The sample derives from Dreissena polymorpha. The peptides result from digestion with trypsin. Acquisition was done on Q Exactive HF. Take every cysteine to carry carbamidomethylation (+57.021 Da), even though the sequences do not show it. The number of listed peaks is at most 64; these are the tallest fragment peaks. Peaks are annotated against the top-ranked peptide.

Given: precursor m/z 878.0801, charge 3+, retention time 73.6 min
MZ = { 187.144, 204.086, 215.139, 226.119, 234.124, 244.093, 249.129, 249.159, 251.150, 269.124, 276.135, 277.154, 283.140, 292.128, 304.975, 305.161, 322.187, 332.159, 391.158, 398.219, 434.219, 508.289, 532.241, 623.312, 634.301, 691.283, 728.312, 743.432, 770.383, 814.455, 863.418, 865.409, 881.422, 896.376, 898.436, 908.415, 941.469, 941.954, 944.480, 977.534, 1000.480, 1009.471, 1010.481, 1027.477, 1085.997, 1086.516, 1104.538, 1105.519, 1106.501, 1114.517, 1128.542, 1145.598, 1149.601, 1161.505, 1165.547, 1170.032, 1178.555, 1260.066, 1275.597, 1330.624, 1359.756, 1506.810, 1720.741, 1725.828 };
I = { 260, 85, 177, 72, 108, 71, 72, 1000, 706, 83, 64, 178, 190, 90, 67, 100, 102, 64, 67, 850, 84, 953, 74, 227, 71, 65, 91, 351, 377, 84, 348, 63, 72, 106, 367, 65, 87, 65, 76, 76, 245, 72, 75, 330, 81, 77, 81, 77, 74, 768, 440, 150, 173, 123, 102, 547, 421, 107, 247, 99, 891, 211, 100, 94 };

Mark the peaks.
y2 322.19; y4 508.29; y5 623.31; y6 770.38; y7 898.44; y8 1027.48; y9 1128.54; y10 1275.60; y15 1725.83; y15^2 863.42; y16^2 941.47; y18^2 1086.00; y19^2 1114.52; y20^2 1178.56; y21^2 1260.07; b2 277.15; b19^2 1106.50; y2-17 305.16; y7-17 881.42; y8-18 1009.47; y19-18^2 1105.52; y20-17^2 1170.03; a2 249.16; internal-PQ 226.12; internal-QF 276.14; internal-PQG 283.14; internal-YQ 292.13; internal-QFD 391.16; y8-18+i 1010.48

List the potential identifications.
- LYQGCERPQGPAFTEQFDSVFR - very high
Probably mixed in: IHFPLATYAPVISAEK/2 at m/z 878.98, with b2 251.15; b3 398.22; y7 743.43; y9 977.53; y13 1359.76